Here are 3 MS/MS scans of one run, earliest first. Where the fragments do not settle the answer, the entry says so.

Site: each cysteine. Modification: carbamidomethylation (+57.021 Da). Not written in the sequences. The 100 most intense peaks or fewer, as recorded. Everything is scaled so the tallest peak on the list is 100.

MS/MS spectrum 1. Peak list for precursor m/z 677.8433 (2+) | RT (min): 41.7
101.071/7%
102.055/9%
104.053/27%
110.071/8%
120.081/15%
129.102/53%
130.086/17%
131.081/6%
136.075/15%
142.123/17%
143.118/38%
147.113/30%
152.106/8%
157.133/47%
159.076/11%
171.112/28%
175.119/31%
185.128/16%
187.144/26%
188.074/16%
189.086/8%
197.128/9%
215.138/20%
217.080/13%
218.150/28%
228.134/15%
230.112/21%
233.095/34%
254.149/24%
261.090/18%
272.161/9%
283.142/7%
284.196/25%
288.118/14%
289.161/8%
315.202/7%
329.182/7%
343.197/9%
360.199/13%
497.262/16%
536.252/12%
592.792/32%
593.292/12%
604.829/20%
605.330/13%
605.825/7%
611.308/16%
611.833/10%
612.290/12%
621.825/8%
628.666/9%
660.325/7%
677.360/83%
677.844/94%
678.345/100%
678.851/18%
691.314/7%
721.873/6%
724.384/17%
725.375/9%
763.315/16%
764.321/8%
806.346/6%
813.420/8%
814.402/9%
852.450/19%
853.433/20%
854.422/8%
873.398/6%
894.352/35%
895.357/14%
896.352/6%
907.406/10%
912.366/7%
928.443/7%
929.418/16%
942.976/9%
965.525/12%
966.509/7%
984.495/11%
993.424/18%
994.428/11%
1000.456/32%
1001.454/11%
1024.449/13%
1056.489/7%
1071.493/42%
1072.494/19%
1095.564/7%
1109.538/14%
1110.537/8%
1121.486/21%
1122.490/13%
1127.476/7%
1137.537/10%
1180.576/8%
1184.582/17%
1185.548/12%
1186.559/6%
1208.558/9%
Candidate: no peptide assigned
Measured neutral mass: 1353.672 Da

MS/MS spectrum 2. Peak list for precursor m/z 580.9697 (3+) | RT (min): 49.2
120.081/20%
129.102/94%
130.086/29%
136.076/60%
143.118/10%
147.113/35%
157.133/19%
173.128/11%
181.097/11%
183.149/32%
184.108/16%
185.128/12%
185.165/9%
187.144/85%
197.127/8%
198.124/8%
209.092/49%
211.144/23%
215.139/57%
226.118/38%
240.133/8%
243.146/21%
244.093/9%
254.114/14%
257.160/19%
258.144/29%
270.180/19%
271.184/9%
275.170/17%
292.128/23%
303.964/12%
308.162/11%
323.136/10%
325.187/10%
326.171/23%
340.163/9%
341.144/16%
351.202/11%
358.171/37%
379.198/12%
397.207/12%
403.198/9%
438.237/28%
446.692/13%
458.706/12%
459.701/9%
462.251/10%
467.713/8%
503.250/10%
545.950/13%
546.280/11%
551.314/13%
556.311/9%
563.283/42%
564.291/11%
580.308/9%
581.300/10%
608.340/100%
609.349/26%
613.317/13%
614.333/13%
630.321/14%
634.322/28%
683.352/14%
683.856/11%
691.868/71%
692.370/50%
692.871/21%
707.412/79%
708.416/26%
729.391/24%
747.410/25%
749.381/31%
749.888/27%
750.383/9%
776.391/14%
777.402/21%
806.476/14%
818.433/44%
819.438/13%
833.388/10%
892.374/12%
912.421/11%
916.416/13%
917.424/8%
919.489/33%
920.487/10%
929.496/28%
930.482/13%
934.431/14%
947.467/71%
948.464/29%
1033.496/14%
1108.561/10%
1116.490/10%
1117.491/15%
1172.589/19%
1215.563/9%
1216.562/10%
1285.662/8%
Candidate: no confident match
Measured neutral mass: 1739.887 Da

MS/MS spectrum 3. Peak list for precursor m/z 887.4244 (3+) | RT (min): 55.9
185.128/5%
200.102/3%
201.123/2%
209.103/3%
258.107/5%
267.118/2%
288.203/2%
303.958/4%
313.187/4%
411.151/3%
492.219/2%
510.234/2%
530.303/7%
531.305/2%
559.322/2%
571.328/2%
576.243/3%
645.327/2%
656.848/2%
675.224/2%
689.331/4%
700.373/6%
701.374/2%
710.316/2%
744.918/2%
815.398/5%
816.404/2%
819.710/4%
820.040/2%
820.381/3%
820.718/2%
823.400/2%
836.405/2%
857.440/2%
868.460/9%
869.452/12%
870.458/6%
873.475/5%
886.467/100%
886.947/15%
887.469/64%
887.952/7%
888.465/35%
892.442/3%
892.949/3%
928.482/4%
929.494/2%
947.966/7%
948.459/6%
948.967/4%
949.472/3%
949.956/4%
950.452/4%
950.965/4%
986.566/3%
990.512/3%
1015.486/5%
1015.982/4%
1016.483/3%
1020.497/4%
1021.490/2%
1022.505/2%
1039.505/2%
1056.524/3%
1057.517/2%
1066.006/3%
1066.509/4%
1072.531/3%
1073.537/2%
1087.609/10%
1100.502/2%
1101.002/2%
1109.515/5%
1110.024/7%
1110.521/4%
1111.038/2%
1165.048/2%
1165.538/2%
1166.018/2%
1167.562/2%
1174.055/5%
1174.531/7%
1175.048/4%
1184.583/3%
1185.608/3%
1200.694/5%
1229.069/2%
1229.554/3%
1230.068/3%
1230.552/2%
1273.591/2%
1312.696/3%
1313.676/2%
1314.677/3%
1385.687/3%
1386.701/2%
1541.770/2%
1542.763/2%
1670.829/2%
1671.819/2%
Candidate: none found
Measured neutral mass: 2659.251 Da

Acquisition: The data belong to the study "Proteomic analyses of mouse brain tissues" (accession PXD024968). This sample is of Mus musculus origin. Protein cleavage by trypsin. Fragmentation: HCD; instrument: Q Exactive HF.